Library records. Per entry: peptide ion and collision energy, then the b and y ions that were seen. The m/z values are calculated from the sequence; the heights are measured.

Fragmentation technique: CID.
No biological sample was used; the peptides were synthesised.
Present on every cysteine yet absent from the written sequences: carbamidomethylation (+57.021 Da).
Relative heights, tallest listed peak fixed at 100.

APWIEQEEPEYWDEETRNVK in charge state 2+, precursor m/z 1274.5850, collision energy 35
(360.224, 1%) "y3"
(468.261, 6%) "b4"
(516.325, 4%) "y4"
(597.303, 7%) "b5"
(617.373, 12%) "y5"
(725.362, 6%) "b6"
(746.416, 11%) "y6"
(783.365, 7%) "y12(2+)"
(854.404, 18%) "b7"
(875.458, 47%) "y7"
(912.408, 6%) "y14(2+)"
(976.437, 6%) "y15(2+)"
(983.447, 29%) "b8"
(990.485, 20%) "y8"
(1040.958, 9%) "y16(2+)"
(1080.500, 3%) "b9"
(1094.977, 2%) "b17(2+)"
(1097.500, 26%) "y17(2+)"
(1151.998, 11%) "b18(2+)"
(1176.564, 21%) "y9"
(1190.540, 50%) "y18(2+)"
(1201.532, 28%) "b19(2+)"
(1209.542, 13%) "b10"
(1339.628, 20%) "y10"
(1372.606, 9%) "b11"
(1468.670, 3%) "y11"
(1558.685, 3%) "b12"
(1565.723, 100%) "y12"
(1673.712, 13%) "b13"
(1694.766, 20%) "y13"
(1802.754, 1%) "b14"
(1823.808, 12%) "y14"
(1931.797, 4%) "b15"
(1951.867, 6%) "y15"

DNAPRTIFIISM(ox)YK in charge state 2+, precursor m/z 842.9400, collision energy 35
(544.244, 19%) "y4"
(657.328, 12%) "y5"
(692.886, 12%) "y11(2+)"
(728.405, 12%) "y12(2+)"
(768.400, 6%) "b7"
(770.412, 6%) "y6"
(785.427, 100%) "y13(2+)"
(915.468, 12%) "b8"
(1028.552, 31%) "b9"
(1141.636, 44%) "b10"
(1228.668, 12%) "b11"
(1375.704, 12%) "b12"
(1538.767, 6%) "b13"

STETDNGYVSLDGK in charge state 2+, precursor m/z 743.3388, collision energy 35
(318.130, 3%) "b3"
(319.161, 20%) "y3"
(419.177, 7%) "b4"
(432.245, 13%) "y4"
(476.740, 2%) "y9(2+)"
(519.277, 100%) "y5"
(534.204, 10%) "b5"
(584.778, 2%) "y11(2+)"
(618.346, 50%) "y6"
(648.247, 9%) "b6"
(649.299, 25%) "y12(2+)"
(699.823, 5%) "y13(2+)"
(705.269, 6%) "b7"
(781.409, 13%) "y7"
(838.430, 35%) "y8"
(868.332, 9%) "b8"
(952.473, 35%) "y9"
(967.400, 28%) "b9"
(1054.432, 8%) "b10"
(1067.500, 30%) "y10"
(1167.516, 11%) "b11"
(1168.548, 47%) "y11"
(1282.543, 17%) "b12"
(1297.591, 12%) "y12"
(1339.565, 2%) "b13"

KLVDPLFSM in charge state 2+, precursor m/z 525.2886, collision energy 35
(150.058, 3%) "y1"
(237.090, 59%) "y2"
(242.186, 2%) "b2"
(341.255, 28%) "b3"
(384.159, 19%) "y3"
(407.247, 4%) "b7(2+)"
(450.763, 31%) "b8(2+)"
(456.282, 50%) "b4"
(497.243, 3%) "y4"
(553.334, 1%) "b5"
(594.296, 41%) "y5"
(666.419, 50%) "b6"
(709.323, 36%) "y6"
(808.391, 3%) "y7"
(813.487, 100%) "b7"
(900.519, 54%) "b8"